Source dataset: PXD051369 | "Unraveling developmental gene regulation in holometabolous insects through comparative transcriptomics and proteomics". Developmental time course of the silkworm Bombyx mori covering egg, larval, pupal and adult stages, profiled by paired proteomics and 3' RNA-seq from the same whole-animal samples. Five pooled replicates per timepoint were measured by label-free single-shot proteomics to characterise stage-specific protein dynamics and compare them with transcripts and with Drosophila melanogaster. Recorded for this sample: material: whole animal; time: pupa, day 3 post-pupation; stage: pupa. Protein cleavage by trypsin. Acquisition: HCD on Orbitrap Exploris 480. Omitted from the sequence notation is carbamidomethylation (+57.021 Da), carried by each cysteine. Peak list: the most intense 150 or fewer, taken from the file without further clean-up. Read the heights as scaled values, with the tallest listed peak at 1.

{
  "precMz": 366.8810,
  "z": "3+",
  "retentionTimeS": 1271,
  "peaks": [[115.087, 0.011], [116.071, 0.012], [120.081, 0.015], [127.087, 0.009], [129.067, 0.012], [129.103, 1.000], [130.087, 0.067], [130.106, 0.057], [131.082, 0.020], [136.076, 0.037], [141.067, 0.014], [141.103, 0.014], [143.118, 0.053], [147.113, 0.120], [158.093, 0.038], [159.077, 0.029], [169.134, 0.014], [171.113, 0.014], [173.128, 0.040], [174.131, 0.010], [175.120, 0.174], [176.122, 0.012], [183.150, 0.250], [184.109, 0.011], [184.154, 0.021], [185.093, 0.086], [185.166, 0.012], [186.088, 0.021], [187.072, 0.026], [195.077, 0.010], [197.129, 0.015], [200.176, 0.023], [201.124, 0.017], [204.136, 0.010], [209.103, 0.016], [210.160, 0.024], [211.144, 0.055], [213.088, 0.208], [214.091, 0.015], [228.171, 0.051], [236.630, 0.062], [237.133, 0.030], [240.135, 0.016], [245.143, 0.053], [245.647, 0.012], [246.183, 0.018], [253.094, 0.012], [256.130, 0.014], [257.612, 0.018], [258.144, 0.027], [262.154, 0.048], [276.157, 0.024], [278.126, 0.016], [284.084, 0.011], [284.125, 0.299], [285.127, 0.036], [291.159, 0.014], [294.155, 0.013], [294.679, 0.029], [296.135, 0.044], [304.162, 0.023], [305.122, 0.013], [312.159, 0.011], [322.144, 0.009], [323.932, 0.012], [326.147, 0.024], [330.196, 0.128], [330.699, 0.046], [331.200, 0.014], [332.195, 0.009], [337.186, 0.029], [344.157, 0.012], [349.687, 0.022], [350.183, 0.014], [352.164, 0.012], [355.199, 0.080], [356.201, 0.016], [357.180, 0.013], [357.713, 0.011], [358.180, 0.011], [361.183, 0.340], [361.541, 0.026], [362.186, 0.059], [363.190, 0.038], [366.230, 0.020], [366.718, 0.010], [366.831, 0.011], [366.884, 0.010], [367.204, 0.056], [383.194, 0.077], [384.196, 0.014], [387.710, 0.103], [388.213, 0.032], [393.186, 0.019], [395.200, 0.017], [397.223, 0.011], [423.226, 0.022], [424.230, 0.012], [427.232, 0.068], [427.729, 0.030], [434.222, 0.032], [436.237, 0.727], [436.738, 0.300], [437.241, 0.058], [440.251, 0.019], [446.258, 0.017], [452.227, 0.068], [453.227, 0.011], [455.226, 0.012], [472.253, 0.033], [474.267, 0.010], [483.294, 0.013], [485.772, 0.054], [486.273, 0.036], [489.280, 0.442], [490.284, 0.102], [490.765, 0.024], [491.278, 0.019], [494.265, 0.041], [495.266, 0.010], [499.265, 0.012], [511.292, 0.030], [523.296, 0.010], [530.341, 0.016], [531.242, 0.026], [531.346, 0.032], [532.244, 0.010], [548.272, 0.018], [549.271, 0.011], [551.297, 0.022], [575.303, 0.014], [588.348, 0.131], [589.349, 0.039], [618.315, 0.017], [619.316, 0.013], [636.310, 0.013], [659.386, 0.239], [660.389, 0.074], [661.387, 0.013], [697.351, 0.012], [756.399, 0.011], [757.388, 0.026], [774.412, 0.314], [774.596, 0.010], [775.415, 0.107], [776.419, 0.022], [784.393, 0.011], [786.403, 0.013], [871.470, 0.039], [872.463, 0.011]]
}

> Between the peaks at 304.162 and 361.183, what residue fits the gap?
The interval measures 57.021 and matches glycine (G), residue mass 57.021.

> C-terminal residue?
Arginine [R].

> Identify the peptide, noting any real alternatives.
- KVPDAVKGER	99%

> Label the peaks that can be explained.
436.24 (y8++), 489.28 (y4+), 361.18 (y3+), 774.41 (y7+), 436.74 (y8++ isotope), 284.13 (internal-PDA), 659.39 (y6+), 213.09 (internal-PD), 175.12 (y1+), 588.35 (y5+), 330.20 (y6++), 775.42 (y7+ isotope), 387.71 (y7++), 490.28 (y4+ isotope), 185.09 (internal-PD-CO), 383.19 (internal-VPDA), 660.39 (y6+ isotope), 427.23 (y8-H2O++), 236.63 (y4-NH3++), 362.19 (y3+ isotope), 437.24 (y8++ 2nd isotope), 211.14 (b2-NH3+), 485.77 (y9++), 245.14 (y4++), 143.12 (internal-AV-CO), 228.17 (b2+), 330.70 (y6++ isotope), 494.27 (b5-NH3+), 589.35 (y5+ isotope), 871.47 (y8+), 158.09 (y1-NH3+), 285.13 (internal-PDA isotope), 486.27 (y9++ isotope), 472.25 (y4-NH3+), 388.21 (y7++ isotope), 237.13 (y4-NH3++ isotope), 511.29 (b5+), 294.68 (y5++), 159.08 (internal-DA-CO), 757.39 (y7-NH3+), 187.07 (internal-DA), 210.16 (b2-H2O+), 304.16 (y2+), 200.18 (a2+), 423.23 (b4-NH3+), 776.42 (y7+ 2nd isotope), 440.25 (b4+), 197.13 (internal-VP), 214.09 (internal-PD isotope), 331.20 (y6++ 2nd isotope), 171.11 (internal-AV), 169.13 (internal-VP-CO), 291.16 (y8+++), 384.20 (internal-VPDA isotope), 661.39 (y6+ 2nd isotope), 483.29 (a5+), 344.16 (y3-NH3+), 424.23 (b4-NH3+ isotope), 176.12 (y1+ isotope), 245.65 (y4++ isotope), 312.16 (internal-VPD), 756.40 (y7-H2O+), 366.88 (p+++), 495.27 (b5-NH3+ isotope)